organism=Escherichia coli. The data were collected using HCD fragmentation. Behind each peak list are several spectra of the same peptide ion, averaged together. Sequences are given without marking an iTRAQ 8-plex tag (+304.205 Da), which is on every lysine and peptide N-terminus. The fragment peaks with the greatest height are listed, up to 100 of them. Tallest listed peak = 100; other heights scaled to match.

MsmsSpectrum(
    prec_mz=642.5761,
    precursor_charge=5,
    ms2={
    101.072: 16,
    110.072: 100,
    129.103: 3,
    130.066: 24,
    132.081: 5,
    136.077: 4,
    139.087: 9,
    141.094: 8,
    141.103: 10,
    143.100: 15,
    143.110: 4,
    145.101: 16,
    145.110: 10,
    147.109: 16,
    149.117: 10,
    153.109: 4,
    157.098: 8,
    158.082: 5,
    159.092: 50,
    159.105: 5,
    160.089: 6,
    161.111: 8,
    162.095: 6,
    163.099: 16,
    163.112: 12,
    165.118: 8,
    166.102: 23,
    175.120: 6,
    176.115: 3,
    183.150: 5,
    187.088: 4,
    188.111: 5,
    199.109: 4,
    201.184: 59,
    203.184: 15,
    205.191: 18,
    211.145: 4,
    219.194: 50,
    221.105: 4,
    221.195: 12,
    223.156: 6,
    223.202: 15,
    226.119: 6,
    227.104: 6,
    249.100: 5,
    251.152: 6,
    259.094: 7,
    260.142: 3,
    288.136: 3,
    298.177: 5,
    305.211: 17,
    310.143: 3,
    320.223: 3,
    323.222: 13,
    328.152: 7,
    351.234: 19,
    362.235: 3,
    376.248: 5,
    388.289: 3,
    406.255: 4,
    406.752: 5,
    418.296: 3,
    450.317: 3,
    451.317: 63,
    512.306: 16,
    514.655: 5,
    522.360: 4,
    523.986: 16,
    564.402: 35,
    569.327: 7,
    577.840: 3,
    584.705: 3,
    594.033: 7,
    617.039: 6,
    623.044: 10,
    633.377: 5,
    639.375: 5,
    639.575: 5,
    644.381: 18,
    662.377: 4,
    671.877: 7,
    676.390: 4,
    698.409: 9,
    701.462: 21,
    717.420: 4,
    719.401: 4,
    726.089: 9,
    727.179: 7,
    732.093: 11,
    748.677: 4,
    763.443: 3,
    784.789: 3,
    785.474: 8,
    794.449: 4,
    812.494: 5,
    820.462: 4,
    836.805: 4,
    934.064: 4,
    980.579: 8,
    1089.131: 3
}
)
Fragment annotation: 101.072 immonium Q; 110.072 immonium H; 159.092 immonium W; 298.177 internal PLS; 305.211 intact tag; 310.143 internal PET-18; 328.152 internal PET; 351.234 y3^2+; 362.235 b1; 406.752 y4-17^2+; 451.317 y1; 512.306 b4^2+; 523.986 b6^3+; 564.402 y2; 569.327 b5^2+; 594.033 b8^3+; 623.044 b9^3+; 662.377 internal KND; 671.877 y8^2+; 698.409 b11^3+; 701.462 y3; 732.093 b12^3+; 785.474 b6^2+; 812.494 y4-17; 820.462 y11^2+; 836.805 b14^3+; 934.064 b9^2+
Proposed peptide: GKNDNKPLSPETWQHLK
Conf.: secure, 99%
Close rivals: -
Chemical formula: C116[13C]28H234N38[15N]4O39; Share of listed intensity explained: 42%; Bonds covered: 11 of 16; Taxon: Escherichia coli; Residues the ladder does not order: K2-D4, P7-L8, P10-E11, W13-Q14